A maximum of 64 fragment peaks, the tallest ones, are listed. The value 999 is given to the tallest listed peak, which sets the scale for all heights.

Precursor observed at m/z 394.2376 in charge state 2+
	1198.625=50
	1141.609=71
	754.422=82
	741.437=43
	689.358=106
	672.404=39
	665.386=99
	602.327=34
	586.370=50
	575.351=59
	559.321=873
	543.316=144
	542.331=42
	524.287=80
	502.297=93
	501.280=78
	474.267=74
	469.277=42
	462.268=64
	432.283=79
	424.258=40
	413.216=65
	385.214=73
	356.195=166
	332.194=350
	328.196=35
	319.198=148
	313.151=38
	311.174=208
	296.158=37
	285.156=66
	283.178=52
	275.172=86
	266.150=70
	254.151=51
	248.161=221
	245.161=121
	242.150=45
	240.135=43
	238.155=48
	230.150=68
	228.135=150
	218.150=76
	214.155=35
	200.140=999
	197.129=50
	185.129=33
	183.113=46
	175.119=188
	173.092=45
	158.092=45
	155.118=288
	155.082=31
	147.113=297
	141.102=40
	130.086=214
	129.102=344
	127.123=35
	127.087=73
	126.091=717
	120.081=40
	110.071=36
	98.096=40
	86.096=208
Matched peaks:
m/z 86.096: Imm-L/I
m/z 129.102: y1-H2O
m/z 130.086: y1-NH3
m/z 147.113: y1
m/z 200.140: a2
m/z 218.150: y2
m/z 228.135: b2
m/z 319.198: y3
m/z 328.196: a3
m/z 356.195: b3
m/z 432.283: y4
m/z 469.277: b4
m/z 542.331: y5-H2O
m/z 543.316: y5-NH3
Ranked matches:
1. INQITAK, probability 0.98
Modified residues: none
Elemental formula: C34H62N10O11
Calculated monoisotopic mass: 786.4600 Da
Precursor mass error: +0.9 ppm
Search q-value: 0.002
Source protein: Exportin-T (Xpot, Q9CRT8)

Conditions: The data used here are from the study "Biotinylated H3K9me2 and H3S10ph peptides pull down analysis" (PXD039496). Organism of origin: Mus musculus. The sample: strain: EGFP-SSC cell line; material: spermatogonial stem cell lysate; treatment: H3K9me2 peptide bait; time: 48 h differentiation co-culture; extract: biotin-streptavidin peptide pull-down, on-bead digest. Enzyme used for proteolysis: trypsin. The mass spectrometer used for acquisition was Orbitrap Fusion Lumos. These are deconvoluted peaks, so an ion of higher charge, the precursor included, can appear at its 1+ m/z.